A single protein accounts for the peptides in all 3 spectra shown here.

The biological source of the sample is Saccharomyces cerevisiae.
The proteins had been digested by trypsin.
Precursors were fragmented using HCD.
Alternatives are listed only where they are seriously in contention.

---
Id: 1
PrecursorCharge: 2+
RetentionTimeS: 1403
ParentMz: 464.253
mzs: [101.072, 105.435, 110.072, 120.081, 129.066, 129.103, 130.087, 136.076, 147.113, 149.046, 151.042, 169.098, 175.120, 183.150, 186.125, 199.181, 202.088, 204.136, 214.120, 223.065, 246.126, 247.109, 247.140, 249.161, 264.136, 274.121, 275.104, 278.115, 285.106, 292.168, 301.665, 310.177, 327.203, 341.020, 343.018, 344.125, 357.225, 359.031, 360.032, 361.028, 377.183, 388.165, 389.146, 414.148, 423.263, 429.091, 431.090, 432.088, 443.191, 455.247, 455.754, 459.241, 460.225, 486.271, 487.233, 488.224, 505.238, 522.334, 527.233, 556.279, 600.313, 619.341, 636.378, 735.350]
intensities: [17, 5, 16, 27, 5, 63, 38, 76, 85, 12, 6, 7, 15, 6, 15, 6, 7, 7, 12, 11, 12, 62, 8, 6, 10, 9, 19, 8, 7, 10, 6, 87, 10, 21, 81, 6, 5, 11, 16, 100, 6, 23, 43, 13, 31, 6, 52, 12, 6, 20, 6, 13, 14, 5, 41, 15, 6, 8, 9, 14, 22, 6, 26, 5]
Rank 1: QYNVIYK - 99%
Peak assignments: 101.072 (a1) | 129.103 (y1-H2O) | 130.087 (y1-NH3) | 136.076 (imm Y) | 147.113 (y1) | 186.125 (int(NV-CO)) | 214.120 (int(NV)) | 264.136 (a2) | 274.121 (b2-H2O) | 275.104 (b2-NH3) | 278.115 (int(YN)) | 292.168 (y2-H2O) | 310.177 (y2) | 327.203 (int(NVI)) | 377.183 (int(YNV)) | 388.165 (b3-H2O) | 389.146 (b3-NH3) | 423.263 (y3) | 455.247 (p-H2O²⁺) | 487.233 (b4-H2O) | 505.238 (b4) | 522.334 (y4) | 600.313 (b5-H2O) | 619.341 (y5-NH3) | 636.378 (y5)

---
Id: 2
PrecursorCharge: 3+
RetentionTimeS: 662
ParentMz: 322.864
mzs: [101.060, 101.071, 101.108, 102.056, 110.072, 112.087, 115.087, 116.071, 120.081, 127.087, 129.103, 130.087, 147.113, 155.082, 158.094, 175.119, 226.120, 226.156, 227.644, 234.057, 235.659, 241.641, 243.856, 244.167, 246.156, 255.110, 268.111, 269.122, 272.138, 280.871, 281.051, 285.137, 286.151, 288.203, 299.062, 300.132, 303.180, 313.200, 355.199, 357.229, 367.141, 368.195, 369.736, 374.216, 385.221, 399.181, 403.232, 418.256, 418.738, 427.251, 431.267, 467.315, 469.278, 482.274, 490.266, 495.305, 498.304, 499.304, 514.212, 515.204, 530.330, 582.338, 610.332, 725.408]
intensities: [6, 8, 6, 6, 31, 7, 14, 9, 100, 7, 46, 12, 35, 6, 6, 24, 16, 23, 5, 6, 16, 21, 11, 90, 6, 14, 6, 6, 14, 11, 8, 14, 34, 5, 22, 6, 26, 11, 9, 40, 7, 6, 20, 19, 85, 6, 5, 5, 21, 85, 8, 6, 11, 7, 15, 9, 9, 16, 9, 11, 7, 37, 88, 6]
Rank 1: IDRIPQPK - 99%
Peak assignments: 101.071 (imm Q) | 101.108 (imm K) | 112.087 (imm R-NH3) | 129.103 (y1-H2O) | 130.087 (y1-NH3) | 147.113 (y1) | 226.156 (y2-H2O) | 244.167 (y2) | 355.199 (y3-NH3) | 357.229 (a3) | 368.195 (b3-NH3) | 369.736 (y6²⁺) | 385.221 (b3) | 418.738 (y7-NH3²⁺) | 427.251 (y7²⁺) | 469.278 (y4) | 482.274 (int(DRIP)) | 495.305 (int(RIPQ)) | 498.304 (b4)

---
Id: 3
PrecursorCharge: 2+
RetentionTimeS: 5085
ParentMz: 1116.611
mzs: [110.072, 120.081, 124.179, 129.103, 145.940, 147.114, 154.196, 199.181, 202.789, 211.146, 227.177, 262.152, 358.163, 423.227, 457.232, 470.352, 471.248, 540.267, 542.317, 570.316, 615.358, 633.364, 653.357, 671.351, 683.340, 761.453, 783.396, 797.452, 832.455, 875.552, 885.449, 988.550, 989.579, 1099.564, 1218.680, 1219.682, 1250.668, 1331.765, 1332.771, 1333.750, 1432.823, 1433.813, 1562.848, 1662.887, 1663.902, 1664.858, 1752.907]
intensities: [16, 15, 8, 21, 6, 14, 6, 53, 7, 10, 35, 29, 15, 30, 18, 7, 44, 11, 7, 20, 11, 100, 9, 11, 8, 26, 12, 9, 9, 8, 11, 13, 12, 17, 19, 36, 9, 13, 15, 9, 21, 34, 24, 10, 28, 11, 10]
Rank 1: LIEDVTETLTENLKPIFEK - 99%
Peak assignments: 120.081 (imm F) | 129.103 (y1-H2O) | 147.114 (y1) | 199.181 (a2) | 211.146 (int(PI)) | 227.177 (b2) | 358.163 (int(IED)) | 423.227 (y3) | 457.232 (int(IEDV)) | 471.248 (b4) | 570.316 (b5) | 615.358 (y5-H2O) | 633.364 (y5) | 653.357 (b6-H2O) | 761.453 (y6) | 1218.680 (y10) | 1331.765 (y11) | 1332.771 (y11 M+1) | 1432.823 (y12) | 1662.887 (y14)

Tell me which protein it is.
Translation initiation factor IF-2, mitochondrial (IFM1, P25038).

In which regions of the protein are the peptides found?
IDRIPQPK (256-263), QYNVIYK (548-554), LIEDVTETLTENLKPIFEK (555-573).

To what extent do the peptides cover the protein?
Coverage 5% (34/676 residues).